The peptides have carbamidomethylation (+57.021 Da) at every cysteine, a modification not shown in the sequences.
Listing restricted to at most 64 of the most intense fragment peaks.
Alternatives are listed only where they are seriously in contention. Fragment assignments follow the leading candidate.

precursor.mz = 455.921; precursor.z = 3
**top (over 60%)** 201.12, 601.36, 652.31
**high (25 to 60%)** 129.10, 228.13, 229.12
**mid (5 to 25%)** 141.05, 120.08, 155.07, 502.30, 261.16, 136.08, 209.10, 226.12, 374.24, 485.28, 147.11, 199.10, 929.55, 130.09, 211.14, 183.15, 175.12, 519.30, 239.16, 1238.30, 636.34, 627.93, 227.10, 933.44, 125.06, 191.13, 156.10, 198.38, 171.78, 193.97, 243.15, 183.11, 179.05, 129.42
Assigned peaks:
147.11: y(1) +K
261.16: y(2) +N
374.24: y(3) +I
502.30: y(4) +Q
601.36: y(5) +V
929.55: y(8) +NTI
229.12: b(2) +DI
652.31: b(6)
129.10: y(1)-H2O
130.09: y(1)-NH3
485.28: y(4)-NH3
201.12: a(2)
209.10: int(AH)
228.13: int(VQ)
Assignment: DIAHNTIVQINK, tentative, 50%; or DIAHNTIVQLNK, tentative, 50%

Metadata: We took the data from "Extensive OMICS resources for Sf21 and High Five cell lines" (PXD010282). Organisms in this study: Spodoptera frugiperda and Trichoplusia ni. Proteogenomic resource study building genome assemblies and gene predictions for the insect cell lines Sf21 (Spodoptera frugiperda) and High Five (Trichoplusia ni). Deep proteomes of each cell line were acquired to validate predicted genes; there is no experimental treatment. Sample conditions: strain: High Five; material: cells; extract: tryptic peptides, high pH reversed-phase prefractionated; method: MaxQuant Andromeda peak list, HCD FTMS. Digestion protease: trypsin. Charge deconvolution was applied to those fragments whose charge was readable.